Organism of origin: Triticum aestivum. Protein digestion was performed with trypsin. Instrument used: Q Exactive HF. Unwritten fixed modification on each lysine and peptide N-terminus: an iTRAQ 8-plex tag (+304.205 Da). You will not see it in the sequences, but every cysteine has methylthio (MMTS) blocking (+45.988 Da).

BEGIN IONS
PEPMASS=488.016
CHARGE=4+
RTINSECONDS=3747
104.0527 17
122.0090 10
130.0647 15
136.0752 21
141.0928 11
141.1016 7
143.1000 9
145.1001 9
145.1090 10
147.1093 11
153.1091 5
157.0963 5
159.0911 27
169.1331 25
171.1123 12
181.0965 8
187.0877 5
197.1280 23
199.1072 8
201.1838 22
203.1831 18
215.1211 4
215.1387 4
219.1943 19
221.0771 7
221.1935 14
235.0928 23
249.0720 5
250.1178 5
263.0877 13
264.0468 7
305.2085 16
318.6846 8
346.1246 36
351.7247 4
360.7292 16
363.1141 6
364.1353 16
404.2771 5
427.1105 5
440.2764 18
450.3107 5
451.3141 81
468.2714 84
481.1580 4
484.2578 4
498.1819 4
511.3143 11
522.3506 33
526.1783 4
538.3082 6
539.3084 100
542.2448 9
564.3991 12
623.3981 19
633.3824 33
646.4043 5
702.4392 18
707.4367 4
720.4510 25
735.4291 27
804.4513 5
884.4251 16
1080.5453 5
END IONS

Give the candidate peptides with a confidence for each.
YAPVCITMPTAK, confident, 99%

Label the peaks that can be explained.
104.0527: imm(M), 136.0752: imm(Y), 169.1331: int(PV-CO), 171.1123: int(PT-CO), 181.0965: int(PT-H2O), 197.1280: int(PV), 199.1072: int(PT), 215.1387: int(IT), 221.0771: int(VC-CO), 235.0928: int(CI-CO), 249.0720: int(VC), 263.0877: int(CI), 305.2085: intact tag, 346.1246: int(PVC), 351.7247: y4-H2O²⁺, 360.7292: y4²⁺, 364.1353: int(CIT), 440.2764: a1, 451.3141: y1, 468.2714: b1, 511.3143: a2, 522.3506: y2, 539.3084: b2, 623.3981: y3, 702.4392: y4-H2O, 707.4367: a4, 720.4510: y4, 735.4291: b4, 884.4251: b5, 1080.5453: b7-H2O

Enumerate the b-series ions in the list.
b1, b2, b4 and b5.

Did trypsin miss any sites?
There are none.

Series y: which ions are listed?
y1, y2, y3 and y4.